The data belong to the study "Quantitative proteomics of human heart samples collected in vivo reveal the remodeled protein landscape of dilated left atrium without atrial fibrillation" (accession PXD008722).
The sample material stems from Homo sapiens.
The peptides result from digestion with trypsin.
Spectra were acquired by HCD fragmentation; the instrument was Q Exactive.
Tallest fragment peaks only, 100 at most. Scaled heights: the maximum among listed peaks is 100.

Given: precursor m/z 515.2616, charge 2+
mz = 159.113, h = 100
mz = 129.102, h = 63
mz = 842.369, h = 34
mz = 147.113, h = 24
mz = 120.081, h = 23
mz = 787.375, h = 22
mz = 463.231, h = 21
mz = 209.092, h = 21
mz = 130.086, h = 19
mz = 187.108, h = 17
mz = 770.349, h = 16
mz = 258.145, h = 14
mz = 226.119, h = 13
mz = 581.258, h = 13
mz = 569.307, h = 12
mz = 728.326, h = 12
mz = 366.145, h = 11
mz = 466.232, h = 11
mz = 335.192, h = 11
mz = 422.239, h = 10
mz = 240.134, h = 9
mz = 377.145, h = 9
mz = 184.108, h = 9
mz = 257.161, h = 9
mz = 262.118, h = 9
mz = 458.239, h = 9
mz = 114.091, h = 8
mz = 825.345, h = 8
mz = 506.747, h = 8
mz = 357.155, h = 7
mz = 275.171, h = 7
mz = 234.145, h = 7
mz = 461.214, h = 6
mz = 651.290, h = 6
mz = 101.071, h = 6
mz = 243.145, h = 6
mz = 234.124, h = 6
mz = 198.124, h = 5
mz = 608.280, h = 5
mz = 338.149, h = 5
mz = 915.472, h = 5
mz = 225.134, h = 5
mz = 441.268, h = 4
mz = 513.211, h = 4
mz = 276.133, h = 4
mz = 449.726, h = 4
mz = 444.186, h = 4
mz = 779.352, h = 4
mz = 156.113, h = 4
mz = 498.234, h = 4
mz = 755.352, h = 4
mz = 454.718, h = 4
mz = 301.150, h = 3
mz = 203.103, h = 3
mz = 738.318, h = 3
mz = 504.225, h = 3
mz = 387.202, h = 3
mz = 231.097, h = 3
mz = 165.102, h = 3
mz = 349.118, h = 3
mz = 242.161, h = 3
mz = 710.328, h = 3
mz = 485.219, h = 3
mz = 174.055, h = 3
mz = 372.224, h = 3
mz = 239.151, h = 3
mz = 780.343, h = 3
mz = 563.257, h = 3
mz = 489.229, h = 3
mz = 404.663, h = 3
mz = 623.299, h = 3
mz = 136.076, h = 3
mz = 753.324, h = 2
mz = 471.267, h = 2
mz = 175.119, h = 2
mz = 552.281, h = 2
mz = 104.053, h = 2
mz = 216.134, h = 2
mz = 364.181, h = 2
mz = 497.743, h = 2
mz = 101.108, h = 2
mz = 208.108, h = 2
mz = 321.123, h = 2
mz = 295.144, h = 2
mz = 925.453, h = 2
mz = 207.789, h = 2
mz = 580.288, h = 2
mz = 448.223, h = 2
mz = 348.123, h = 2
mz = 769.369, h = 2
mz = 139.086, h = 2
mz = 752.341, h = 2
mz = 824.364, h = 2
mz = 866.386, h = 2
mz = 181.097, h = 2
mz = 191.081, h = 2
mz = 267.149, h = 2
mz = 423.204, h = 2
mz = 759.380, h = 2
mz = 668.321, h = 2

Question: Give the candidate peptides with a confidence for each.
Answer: NKW[Dioxidation]FFQK
Certainty: fairly confident
Close rivals: none close

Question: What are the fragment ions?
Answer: y1 (147.11), y2 (275.17), y3 (422.24), y4 (569.31), y5 (787.38), y6 (915.47), y6++ (458.24), b2 (243.15), b3 (461.21), b4 (608.28), b5 (755.35), y1-H2O (129.10), y1-NH3 (130.09), y2-H2O (257.16), y2-NH3 (258.15), y4-NH3 (552.28), y5-NH3 (770.35), y6-NH3++ (449.73), b2-H2O (225.13), b2-NH3 (226.12), b3-NH3 (444.19), b5-NH3 (738.32), b6-NH3 (866.39), a4 (580.29), p-NH3++ (506.75), int(FFQ) (423.20), int(W[Dioxidation]FF) (513.21), Q immonium (101.07), K immonium (101.11), F immonium (120.08)

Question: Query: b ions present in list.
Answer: b2, b3, b4 and b5.

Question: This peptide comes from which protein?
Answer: Large ribosomal subunit protein eL27 (RPL27, P61353), residues 127 to 133.